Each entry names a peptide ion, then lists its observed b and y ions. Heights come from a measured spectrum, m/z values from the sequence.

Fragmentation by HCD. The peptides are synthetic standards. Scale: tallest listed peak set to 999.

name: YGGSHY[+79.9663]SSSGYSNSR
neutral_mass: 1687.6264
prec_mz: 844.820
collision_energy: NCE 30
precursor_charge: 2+
mzs: [175.119, 262.151, 376.194, 463.226, 502.204, 626.289, 662.751, 683.311, 706.267, 734.778, 745.234, 763.289, 770.343, 832.266, 857.375, 944.407, 1006.330, 1187.437, 1324.495]
intensities: [90, 60, 50, 270, 380, 80, 999, 200, 420, 639, 330, 719, 230, 140, 330, 799, 60, 669, 90]
annotation: ["y1", "y2", "y3", "y4", "b5", "y5", "y11²⁺", "y6", "y12²⁺", "y13²⁺", "b6", "y14²⁺", "y7", "b7", "y8", "y9", "b9", "y10", "y11"]

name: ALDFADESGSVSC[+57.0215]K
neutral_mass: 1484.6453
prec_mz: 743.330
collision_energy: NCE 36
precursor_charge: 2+
mzs: [147.113, 185.128, 300.155, 307.143, 394.175, 447.224, 493.244, 580.276, 637.297, 724.329, 853.372, 968.399, 1039.436, 1186.505, 1301.531]
intensities: [170, 699, 999, 470, 949, 30, 210, 190, 330, 509, 260, 480, 480, 130, 180]
annotation: ["y1", "b2", "b3", "y2", "y3", "b4", "y4", "y5", "y6", "y7", "y8", "y9", "y10", "y11", "y12"]

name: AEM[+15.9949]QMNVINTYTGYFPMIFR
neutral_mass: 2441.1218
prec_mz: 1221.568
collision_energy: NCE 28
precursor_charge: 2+
mzs: [175.119, 201.087, 322.187, 348.122, 435.271, 476.181, 566.312, 607.221, 663.365, 721.264, 810.433, 820.333, 933.417, 973.496, 1030.518, 1047.460, 1121.528, 1131.566, 1148.507, 1294.629, 1395.677, 1509.719, 1622.804, 1721.872, 1835.915]
intensities: [110, 20, 220, 120, 110, 160, 30, 210, 999, 150, 519, 669, 300, 120, 380, 80, 20, 410, 110, 340, 220, 569, 350, 30, 20]
annotation: ["y1", "b2", "y2", "b3", "y3", "b4", "y4", "b5", "y5", "b6", "y6", "b7", "b8", "y7", "y8", "b9", "y18²⁺", "y9", "b10", "y10", "y11", "y12", "y13", "y14", "y15"]

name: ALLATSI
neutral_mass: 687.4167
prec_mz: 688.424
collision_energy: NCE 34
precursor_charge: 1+
mzs: [132.102, 185.128, 219.134, 298.213, 320.182, 369.250, 391.219, 470.297, 504.303]
intensities: [30, 769, 310, 999, 100, 240, 60, 80, 30]
annotation: ["y1", "b2", "y2", "b3", "y3", "b4", "y4", "b5", "y5"]

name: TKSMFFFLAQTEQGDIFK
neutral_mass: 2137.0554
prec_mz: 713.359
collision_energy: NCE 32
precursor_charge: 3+
mzs: [147.113, 159.095, 204.136, 230.150, 294.181, 317.182, 354.190, 407.265, 445.217, 448.222, 469.235, 501.760, 537.278, 579.314, 595.291, 601.307, 707.372, 742.359, 836.415, 889.428, 937.463, 1002.512, 1065.521, 1073.549, 1136.558, 1201.607, 1249.642]
intensities: [250, 70, 40, 260, 450, 70, 20, 240, 80, 80, 20, 50, 20, 539, 190, 20, 659, 420, 579, 709, 999, 300, 320, 150, 420, 40, 50]
annotation: ["y1", "b3²⁺", "y3²⁺", "b2", "y2", "b3", "y6²⁺", "y3", "b7²⁺", "b4", "y8²⁺", "b8²⁺", "b9²⁺", "y5", "b5", "b10²⁺", "y6", "b6", "y7", "b7", "y8", "b8", "y9", "b9", "y10", "b10", "y11"]

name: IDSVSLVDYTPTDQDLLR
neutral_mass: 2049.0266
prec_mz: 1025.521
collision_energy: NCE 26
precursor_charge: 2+
mzs: [175.119, 229.118, 288.203, 316.150, 401.287, 415.219, 502.251, 516.314, 615.335, 644.373, 714.403, 759.400, 829.430, 860.447, 957.500, 992.494, 1058.548, 1093.541, 1221.611, 1336.638, 1435.706, 1548.790, 1635.822]
intensities: [80, 50, 30, 160, 60, 70, 90, 40, 140, 140, 80, 30, 110, 20, 999, 30, 579, 40, 380, 909, 470, 120, 200]
annotation: ["y1", "b2", "y2", "b3", "y3", "b4", "b5", "y4", "b6", "y5", "b7", "y6", "b8", "y7", "y8", "b9", "y9", "b10", "y10", "y11", "y12", "y13", "y14"]

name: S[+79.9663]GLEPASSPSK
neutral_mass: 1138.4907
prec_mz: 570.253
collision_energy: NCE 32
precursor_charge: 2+
mzs: [147.113, 225.027, 234.145, 331.198, 337.179, 338.111, 418.230, 467.154, 505.262, 576.299, 673.352, 802.394, 972.500]
intensities: [40, 30, 30, 200, 70, 360, 100, 20, 80, 70, 999, 430, 10]
annotation: ["y1", "b2", "y2", "y3", "y7²⁺", "b3", "y4", "b4", "y5", "y6", "y7", "y8", "y10"]

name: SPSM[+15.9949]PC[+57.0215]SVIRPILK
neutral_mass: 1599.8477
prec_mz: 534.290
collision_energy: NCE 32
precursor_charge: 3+
mzs: [147.113, 185.092, 260.197, 272.124, 419.159, 463.313, 470.334, 543.329, 566.268, 591.855, 614.794, 626.435, 665.373, 671.336, 708.889, 727.878, 739.519, 757.415, 838.587, 925.619, 1085.650, 1182.703]
intensities: [160, 170, 50, 60, 80, 10, 30, 60, 20, 999, 10, 50, 120, 60, 190, 20, 70, 20, 30, 90, 40, 110]
annotation: ["y1", "b2", "y2", "b3", "b4", "y8²⁺", "y4", "y9²⁺", "b10²⁺", "y10²⁺", "b11²⁺", "y5", "y11²⁺", "b12²⁺", "y12²⁺", "b13²⁺", "y6", "y13²⁺", "y7", "y8", "y9", "y10"]

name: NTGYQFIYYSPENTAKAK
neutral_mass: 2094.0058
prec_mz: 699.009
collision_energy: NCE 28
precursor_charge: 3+
mzs: [147.113, 216.098, 218.150, 273.119, 346.245, 417.282, 429.738, 436.183, 473.254, 518.330, 554.785, 632.373, 636.317, 692.859, 711.310, 761.415, 766.393, 824.394, 830.422, 858.468, 911.954, 940.465, 945.500, 987.457, 990.989, 1108.563, 1271.627, 1384.711, 1531.779]
intensities: [60, 529, 80, 110, 60, 70, 529, 50, 300, 50, 120, 120, 280, 170, 80, 80, 280, 90, 220, 999, 120, 549, 669, 90, 60, 440, 470, 90, 40]
annotation: ["y1", "b2", "y2", "b3", "y3", "y4", "y8²⁺", "b4", "y9²⁺", "y5", "y10²⁺", "y6", "y11²⁺", "y12²⁺", "b6", "y7", "y13²⁺", "b7", "y14²⁺", "y8", "y15²⁺", "y16²⁺", "y9", "b8", "y17²⁺", "y10", "y11", "y12", "y13"]